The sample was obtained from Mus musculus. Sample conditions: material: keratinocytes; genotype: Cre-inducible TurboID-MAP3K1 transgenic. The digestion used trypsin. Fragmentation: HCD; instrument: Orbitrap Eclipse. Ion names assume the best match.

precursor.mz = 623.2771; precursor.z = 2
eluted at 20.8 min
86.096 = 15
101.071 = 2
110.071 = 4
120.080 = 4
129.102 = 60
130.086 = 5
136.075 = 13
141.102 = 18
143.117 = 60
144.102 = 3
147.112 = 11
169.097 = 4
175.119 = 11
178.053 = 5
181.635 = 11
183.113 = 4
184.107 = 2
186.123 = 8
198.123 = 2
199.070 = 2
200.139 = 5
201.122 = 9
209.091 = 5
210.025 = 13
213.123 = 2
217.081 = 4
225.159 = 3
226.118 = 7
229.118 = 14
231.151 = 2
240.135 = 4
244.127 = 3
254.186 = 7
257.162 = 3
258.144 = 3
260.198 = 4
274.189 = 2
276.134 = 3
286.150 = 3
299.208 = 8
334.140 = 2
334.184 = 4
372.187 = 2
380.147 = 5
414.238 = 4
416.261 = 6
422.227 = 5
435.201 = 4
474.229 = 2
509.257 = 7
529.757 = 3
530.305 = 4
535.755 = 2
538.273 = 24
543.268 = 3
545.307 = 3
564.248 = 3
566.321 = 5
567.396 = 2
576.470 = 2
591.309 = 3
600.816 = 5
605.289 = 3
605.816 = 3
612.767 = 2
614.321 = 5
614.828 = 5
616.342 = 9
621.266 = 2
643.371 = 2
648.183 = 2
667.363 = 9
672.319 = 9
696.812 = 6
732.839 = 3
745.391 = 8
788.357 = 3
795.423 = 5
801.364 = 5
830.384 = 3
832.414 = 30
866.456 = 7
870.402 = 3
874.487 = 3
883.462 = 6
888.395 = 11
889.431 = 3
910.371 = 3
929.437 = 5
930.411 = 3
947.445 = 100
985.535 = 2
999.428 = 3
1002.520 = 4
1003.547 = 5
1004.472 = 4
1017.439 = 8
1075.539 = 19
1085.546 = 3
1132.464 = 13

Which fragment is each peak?
ion	m/z
Imm-L/I	86.096
y1-H2O	129.102
y1-NH3	130.086
Imm-Y	136.075
y1	147.112
a2	201.122
b2	229.118
y4	422.227
y5	509.257
y6	672.319
y7	801.364
y8	888.395
y9-H2O	999.428
y9	1017.439
y10	1132.464

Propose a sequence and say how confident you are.
  IDESEYSSSTK: 99%

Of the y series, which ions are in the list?
y1, y4, y5, y6, y7, y8, y9 and y10.

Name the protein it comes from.
DEP domain-containing protein 7 (Depdc7, Q91WS7), residues 455 to 465.

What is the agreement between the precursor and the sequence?
A theoretical m/z of 623.2777 puts the error at -1.0 ppm.